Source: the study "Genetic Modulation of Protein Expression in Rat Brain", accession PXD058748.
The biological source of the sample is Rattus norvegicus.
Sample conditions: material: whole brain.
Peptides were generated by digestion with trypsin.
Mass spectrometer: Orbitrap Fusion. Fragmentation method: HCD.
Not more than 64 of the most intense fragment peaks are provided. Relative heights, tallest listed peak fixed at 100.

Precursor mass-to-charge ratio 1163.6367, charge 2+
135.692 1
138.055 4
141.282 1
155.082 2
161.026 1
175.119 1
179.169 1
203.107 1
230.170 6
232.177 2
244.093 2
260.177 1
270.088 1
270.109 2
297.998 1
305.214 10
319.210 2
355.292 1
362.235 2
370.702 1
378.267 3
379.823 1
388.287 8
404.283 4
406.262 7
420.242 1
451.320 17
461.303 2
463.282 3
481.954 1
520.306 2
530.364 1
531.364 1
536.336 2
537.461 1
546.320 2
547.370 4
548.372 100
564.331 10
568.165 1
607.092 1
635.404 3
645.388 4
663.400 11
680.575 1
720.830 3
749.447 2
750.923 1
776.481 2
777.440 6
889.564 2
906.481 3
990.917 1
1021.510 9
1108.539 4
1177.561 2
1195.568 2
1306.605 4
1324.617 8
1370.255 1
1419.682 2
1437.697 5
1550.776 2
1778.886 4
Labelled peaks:
y(1) +K[TMTpro] 451.320
y(2) +P 548.372
y(4) +LD 776.481
y(5) +I 889.564
b(1) +[TMTpro]-T 406.262
b(2) +G 463.282
b(3) +T 564.331
b(4) +V 663.400
b(5) +N 777.440
b(6) +E 906.481
b(7) +D 1021.510
b(8) +S 1108.539
b(9) +S 1195.568
b(10) +E 1324.617
b(11) +I 1437.697
b(12) +I 1550.776
b(14) +LD 1778.886
y(2)-H2O 530.364
b(3)-H2O 546.320
b(4)-H2O 645.388
b(9)-H2O 1177.561
b(10)-H2O 1306.605
b(11)-H2O 1419.682
a(1) 378.267
a(3) 536.336
a(4) 635.404
a(5) 749.447
NE internal 244.093
intact tag 305.214
Match: [TMTpro]-TGTVNEDSSEIILDPK[TMTpro], probability 0.99
PTMs: a TMTpro tag on the N-terminus and a TMTpro tag on K16; Theoretical neutral mass: 2325.2561 Da; Mass error: +1.2 ppm; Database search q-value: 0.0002; From protein: Potassium/sodium hyperpolarization-activated cyclic nucleotide-gated channel 1 (Hcn1, Q9JKB0); Residues: 185-200; Organism: Rattus norvegicus; Precursor neutral mass: 2325.259 Da; Order not fixed by the main ion series: L13-D14